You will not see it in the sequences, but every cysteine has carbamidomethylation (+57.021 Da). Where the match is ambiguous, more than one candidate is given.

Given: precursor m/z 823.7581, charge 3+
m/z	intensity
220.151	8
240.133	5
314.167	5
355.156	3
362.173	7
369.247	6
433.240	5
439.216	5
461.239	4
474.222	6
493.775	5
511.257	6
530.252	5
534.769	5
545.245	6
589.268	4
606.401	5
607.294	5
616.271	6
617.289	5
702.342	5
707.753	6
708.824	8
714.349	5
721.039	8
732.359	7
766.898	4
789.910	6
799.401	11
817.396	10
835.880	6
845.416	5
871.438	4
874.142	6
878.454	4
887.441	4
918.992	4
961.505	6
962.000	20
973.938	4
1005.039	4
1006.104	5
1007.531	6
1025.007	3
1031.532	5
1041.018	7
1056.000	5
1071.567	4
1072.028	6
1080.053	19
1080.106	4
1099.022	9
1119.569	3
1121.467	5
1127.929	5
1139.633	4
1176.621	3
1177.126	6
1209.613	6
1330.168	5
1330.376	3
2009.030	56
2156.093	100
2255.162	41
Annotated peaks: y3 = 439.216, y9 = 1209.613, y16++ = 961.505, y17 = 2009.030, y18 = 2156.093, y19 = 2255.162, b3 = 314.167, b4 = 461.239, y12-H2O++ = 766.898, y19-NH3++ = 1119.569, b5-H2O = 530.252, b6-H2O = 617.289
Call: DVVFSSAVNIVEIWDKDLYEK 90%
PTMs: none; Elemental formula: C114H173N25O36; Calculated mass: 2468.2475 Da; Precursor error: +2.0 ppm; Matched intensity: 44%; Bond coverage: 6 of 20; Organism: Flavobacterium johnsoniae

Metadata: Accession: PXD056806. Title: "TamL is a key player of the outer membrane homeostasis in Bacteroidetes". Taxonomy: Flavobacterium johnsoniae. Sample conditions: medium: CYE medium. Proteins were subjected to digestion with trypsin. The instrument in this experiment was timsTOF Pro.